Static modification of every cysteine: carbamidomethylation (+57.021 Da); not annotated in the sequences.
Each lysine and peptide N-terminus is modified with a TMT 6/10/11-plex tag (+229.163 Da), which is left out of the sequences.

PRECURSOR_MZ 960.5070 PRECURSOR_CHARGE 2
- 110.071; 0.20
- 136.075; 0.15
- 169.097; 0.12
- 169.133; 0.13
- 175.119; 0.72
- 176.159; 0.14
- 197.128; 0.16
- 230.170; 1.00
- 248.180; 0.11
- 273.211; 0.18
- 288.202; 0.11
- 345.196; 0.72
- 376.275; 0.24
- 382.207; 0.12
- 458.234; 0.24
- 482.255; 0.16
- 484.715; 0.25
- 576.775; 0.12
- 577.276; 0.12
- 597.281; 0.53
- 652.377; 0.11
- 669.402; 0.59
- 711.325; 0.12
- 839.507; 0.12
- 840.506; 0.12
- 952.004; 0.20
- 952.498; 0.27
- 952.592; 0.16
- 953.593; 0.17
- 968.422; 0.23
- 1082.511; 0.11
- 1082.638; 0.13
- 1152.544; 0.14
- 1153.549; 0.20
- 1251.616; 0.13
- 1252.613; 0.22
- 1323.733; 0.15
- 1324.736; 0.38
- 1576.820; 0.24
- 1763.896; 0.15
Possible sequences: {"DHDNQEIAVPVANLR": "confident, 99%"}
Elemental formula: C79[13C]4H135N24[15N]O27; Theoretical neutral mass: 1919.0064 Da; Share of listed intensity explained: 70%; Cleavages seen: 10 of 14; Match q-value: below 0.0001; Neutral mass: 1918.999 Da
Ions assigned:
110.071,H immonium
169.133,internal-VP-28
175.119,y1
197.128,internal-VP
230.170,intact tag
288.202,y2
345.196,b1
382.207,internal-PVAN
482.255,b2
576.775,b8^2
577.276,b8^2 isotope
597.281,b3
652.377,y6-17
669.402,y6
711.325,b4
839.507,y8
840.506,y8 isotope
952.004,p-17^2
952.498,p-17^2 isotope
952.592,y9
953.593,y9 isotope
968.422,b6
1152.544,b8
1251.616,b9
1323.733,y12

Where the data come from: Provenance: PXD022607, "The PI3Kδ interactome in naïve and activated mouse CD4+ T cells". Source organism: Mus musculus. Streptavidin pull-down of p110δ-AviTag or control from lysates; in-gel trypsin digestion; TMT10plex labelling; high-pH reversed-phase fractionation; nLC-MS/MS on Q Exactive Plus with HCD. Protease for the digest: trypsin. Instrument: Q Exactive Plus (fragmentation by HCD).